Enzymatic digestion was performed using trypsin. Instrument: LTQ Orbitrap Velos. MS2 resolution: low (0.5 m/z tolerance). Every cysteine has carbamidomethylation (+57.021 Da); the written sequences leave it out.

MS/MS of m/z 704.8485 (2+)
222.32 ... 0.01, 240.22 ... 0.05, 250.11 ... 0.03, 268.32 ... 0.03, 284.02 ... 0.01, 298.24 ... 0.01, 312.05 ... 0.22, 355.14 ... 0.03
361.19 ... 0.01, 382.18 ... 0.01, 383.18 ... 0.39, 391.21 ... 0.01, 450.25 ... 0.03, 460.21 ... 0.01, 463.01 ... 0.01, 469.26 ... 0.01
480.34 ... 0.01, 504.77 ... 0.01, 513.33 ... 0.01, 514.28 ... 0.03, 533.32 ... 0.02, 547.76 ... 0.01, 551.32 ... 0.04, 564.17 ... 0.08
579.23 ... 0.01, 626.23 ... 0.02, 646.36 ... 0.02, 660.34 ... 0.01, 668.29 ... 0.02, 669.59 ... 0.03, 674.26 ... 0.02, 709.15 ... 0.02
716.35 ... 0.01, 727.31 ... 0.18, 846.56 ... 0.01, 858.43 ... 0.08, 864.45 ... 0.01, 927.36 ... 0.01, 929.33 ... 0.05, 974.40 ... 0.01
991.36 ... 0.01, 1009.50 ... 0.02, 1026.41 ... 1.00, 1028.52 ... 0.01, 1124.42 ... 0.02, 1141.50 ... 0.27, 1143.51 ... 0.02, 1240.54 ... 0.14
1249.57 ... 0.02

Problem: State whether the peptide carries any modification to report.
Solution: None to report.

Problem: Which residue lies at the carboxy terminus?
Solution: Lysine [K].

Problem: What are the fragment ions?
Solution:
1026.41  y9
383.18  b4
1141.50  y10
727.31  y6
1240.54  y11
858.43  y7
564.17  y5
929.33  y8
240.22  a3
551.32  b6
250.11  b3-H2O
669.59  y12++
268.32  b3
355.14  a4
450.25  y4
533.32  b6-H2O
1009.50  y9-NH3
1124.42  y10-NH3
1143.51  b11-H2O

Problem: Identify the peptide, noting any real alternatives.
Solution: APVDPAMYNTTTK (confidence 0.99)

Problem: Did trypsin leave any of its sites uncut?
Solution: None.